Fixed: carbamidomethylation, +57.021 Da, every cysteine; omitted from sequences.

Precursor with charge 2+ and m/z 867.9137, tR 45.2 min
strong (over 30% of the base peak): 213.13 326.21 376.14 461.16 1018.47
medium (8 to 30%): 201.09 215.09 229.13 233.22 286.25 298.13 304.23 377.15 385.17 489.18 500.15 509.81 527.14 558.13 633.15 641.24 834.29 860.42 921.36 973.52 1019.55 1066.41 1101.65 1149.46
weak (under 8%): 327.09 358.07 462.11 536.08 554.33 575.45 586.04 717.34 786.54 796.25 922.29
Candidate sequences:
#1 YPDLPMPSGYNPVER, probability 0.99
Elemental formula: C78H115N19O24S
Error: +2.6 ppm
Organism: Bacillus subtilis
Observed mass: 1733.813 Da
Fragment ions: y2 = 304.23 | b3-H2O = 358.07 | b3 = 376.14 | b3 M+1 = 377.15 | y3-H2O = 385.17 | y8++ or a4 = 461.16 | b4 = 489.18 | y4 = 500.15 | y9++ = 509.81 | a5 = 558.13 | y10++ = 575.45 | b6 = 717.34 | y14++ = 786.54 | b7-H2O = 796.25 | y7 = 834.29 | y8 = 921.36 | y8 M+1 = 922.29 | y9 = 1018.47 | y9 M+1 = 1019.55 | y10 = 1149.46

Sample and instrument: In terms of species, the sample is from Bacillus subtilis subsp. subtilis NCIB 3610 = ATCC 6051 = DSM 10. The sample: strain: NCIB 3610; material: pellicle biofilm cells; time: 28 h. Cleaved with trypsin. The fragmentation method was HCD. Expect fragment mass errors of up to 0.5 m/z.